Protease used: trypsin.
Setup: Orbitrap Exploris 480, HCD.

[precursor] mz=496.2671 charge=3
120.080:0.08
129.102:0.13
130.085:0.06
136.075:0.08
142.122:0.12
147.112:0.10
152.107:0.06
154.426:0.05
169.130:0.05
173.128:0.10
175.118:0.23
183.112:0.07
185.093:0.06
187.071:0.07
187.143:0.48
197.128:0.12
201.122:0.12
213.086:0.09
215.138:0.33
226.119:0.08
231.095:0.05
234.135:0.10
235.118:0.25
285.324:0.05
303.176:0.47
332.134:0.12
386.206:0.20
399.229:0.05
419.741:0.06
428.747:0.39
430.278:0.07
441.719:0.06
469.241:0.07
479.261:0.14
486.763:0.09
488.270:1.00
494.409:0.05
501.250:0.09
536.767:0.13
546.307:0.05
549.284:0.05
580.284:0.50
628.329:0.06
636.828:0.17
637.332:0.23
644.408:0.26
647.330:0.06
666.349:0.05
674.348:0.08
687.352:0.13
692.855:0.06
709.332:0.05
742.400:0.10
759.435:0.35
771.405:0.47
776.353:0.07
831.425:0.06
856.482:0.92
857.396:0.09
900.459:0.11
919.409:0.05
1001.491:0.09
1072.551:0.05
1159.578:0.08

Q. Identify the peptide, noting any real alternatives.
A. LTISATEPQKDQR (prob. 99%)

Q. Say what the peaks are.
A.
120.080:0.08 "?"
129.102:0.13 "?"
130.085:0.06 "?"
136.075:0.08 "?"
142.122:0.12 "?"
147.112:0.10 "?"
152.107:0.06 "?"
154.426:0.05 "?"
169.130:0.05 "?"
173.128:0.10 "?"
175.118:0.23 "y(1)"
183.112:0.07 "?"
185.093:0.06 "?"
187.071:0.07 "?"
187.143:0.48 "a(2)"
197.128:0.12 "b(2)-H2O"
201.122:0.12 "?"
213.086:0.09 "?"
215.138:0.33 "b(2)"
226.119:0.08 "?"
231.095:0.05 "?"
234.135:0.10 "?"
235.118:0.25 "?"
285.324:0.05 "?"
303.176:0.47 "y(2)"
332.134:0.12 "?"
386.206:0.20 "y(6)^2"
399.229:0.05 "?"
419.741:0.06 "?"
428.747:0.39 "?"
430.278:0.07 "?"
441.719:0.06 "y(7)-H2O^2"
469.241:0.07 "internal PQKD"
479.261:0.14 "?"
486.763:0.09 "?"
488.270:1.00 "?"
494.409:0.05 "?"
501.250:0.09 "y(8)^2"
536.767:0.13 "y(9)^2"
546.307:0.05 "y(4)"
549.284:0.05 "?"
580.284:0.50 "y(10)^2"
628.329:0.06 "?"
636.828:0.17 "y(11)^2"
637.332:0.23 "y(11)^2 13C"
644.408:0.26 "?"
647.330:0.06 "?"
666.349:0.05 "?"
674.348:0.08 "y(5)"
687.352:0.13 "y(12)^2"
692.855:0.06 "?"
709.332:0.05 "?"
742.400:0.10 "?"
759.435:0.35 "?"
771.405:0.47 "y(6)"
776.353:0.07 "?"
831.425:0.06 "?"
856.482:0.92 "?"
857.396:0.09 "?"
900.459:0.11 "y(7)"
919.409:0.05 "?"
1001.491:0.09 "y(8)"
1072.551:0.05 "y(9)"
1159.578:0.08 "y(10)"

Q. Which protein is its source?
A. SANT domain-containing protein (ada-2, Q19953), residues 431 to 443.